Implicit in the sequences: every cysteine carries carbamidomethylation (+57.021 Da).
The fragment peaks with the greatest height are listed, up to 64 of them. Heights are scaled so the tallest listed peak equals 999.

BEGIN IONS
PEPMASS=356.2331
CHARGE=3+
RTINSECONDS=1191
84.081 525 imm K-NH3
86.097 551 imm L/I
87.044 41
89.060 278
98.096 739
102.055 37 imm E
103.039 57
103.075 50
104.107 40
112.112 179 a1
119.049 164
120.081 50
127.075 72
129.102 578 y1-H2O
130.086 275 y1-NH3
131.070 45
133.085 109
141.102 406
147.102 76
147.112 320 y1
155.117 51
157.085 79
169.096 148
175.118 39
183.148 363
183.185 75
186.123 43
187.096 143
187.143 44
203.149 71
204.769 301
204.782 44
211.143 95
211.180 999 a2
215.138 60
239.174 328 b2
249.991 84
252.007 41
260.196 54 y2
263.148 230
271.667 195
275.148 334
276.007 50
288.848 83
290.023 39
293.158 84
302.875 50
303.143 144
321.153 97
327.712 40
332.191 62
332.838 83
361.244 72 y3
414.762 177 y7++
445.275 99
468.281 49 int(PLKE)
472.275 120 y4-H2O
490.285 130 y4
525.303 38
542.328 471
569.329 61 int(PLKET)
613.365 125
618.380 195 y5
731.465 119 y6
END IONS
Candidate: [Delta:H(2)C(2)]-LVPLKETIK
ID confidence: leaning, 80%

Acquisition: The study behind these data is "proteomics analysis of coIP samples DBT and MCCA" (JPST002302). Source organism: Mus musculus. Conditions of this sample: genotype: wild type; treatment: anti-MCCA antibody pull-down. The digesting enzyme was trypsin. Acquired on Q Exactive with HCD.